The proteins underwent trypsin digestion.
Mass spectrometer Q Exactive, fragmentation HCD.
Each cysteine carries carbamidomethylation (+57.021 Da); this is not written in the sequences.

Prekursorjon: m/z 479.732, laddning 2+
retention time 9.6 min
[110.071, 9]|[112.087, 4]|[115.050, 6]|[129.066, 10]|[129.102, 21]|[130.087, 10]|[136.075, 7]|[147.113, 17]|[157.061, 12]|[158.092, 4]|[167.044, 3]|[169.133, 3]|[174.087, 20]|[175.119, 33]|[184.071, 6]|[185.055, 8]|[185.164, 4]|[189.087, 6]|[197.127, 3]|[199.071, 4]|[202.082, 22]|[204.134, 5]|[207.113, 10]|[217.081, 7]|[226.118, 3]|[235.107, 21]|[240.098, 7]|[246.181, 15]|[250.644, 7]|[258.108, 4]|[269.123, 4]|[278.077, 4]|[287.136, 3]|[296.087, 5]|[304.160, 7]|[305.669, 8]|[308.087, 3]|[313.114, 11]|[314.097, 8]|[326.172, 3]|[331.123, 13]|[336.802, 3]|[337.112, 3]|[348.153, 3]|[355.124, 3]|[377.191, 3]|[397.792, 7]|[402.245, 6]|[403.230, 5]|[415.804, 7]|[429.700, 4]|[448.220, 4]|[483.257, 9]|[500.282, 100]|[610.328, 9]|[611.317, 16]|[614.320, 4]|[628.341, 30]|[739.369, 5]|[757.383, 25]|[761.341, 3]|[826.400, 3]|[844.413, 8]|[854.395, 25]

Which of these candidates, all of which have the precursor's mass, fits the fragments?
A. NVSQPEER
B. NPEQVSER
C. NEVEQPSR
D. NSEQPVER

D fits best.

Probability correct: 0.99
Annotated peaks: [(112.087, "immonium R-NH3"), (158.092, "y1-NH3"), (169.133, "int PV-CO"), (174.087, "a2"), (175.119, "y1"), (184.071, "b2-H2O"), (185.055, "b2-NH3"), (189.087, "int SE-CO"), (197.127, "int PV"), (199.071, "int SE-H2O"), (202.082, "b2"), (217.081, "int SE"), (226.118, "int QP"), (240.098, "int EQ-H2O"), (250.644, "y4(2+)"), (258.108, "int EQ"), (287.136, "y2-NH3"), (304.160, "y2"), (305.669, "y5-H2O(2+)"), (313.114, "b3-H2O"), (314.097, "b3-NH3"), (326.172, "int PVE"), (331.123, "b3"), (403.230, "y3"), (483.257, "y4-NH3"), (500.282, "y4"), (610.328, "y5-H2O"), (611.317, "y5-NH3"), (628.341, "y5"), (739.369, "y6-H2O"), (757.383, "y6"), (826.400, "y7-H2O"), (844.413, "y7")]